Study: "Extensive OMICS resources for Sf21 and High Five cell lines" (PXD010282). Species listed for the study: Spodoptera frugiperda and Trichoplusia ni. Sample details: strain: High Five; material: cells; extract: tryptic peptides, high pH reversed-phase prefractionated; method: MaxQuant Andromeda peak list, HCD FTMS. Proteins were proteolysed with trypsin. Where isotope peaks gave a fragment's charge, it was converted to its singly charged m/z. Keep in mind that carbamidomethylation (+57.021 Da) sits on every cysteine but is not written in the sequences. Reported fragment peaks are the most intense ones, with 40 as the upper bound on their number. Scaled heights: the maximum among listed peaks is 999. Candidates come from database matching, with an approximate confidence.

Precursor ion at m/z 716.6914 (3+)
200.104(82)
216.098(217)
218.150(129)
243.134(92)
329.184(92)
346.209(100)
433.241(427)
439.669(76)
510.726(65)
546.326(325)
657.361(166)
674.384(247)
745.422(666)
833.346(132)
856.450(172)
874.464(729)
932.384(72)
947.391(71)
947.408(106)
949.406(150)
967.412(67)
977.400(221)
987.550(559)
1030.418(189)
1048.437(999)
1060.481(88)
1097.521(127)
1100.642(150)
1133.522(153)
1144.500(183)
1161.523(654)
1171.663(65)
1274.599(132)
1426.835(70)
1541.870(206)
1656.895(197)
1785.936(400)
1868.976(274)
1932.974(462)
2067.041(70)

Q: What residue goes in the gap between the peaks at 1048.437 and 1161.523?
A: The residue matching the gap of 113.086 is leucine or isoleucine (L/I), residue mass 113.084.

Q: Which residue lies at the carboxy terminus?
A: It is lysine (K).

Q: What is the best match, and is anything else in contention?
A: TNM[Oxidation]EDDRVAILEAQLSQAK - 0.99

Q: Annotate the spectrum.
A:
200.104 int AQ
216.098 b2
218.150 y2
243.134 int LE
329.184 y3-NH3
346.209 y3
433.241 y4
439.669 b7^2
546.326 y5
657.361 y6-NH3
674.384 y6
745.422 y7
856.450 y8-H2O
874.464 y8
949.406 a8
977.400 b8
987.550 y9
1030.418 b9-H2O
1048.437 b9
1097.521 b10-CH4SO
1100.642 y10
1133.522 a10
1144.500 b10-NH3
1161.523 b10
1171.663 y11
1274.599 b11
1426.835 y13
1541.870 y14
1656.895 y15
1785.936 y16
1868.976 y17-CH4SO
1932.974 y17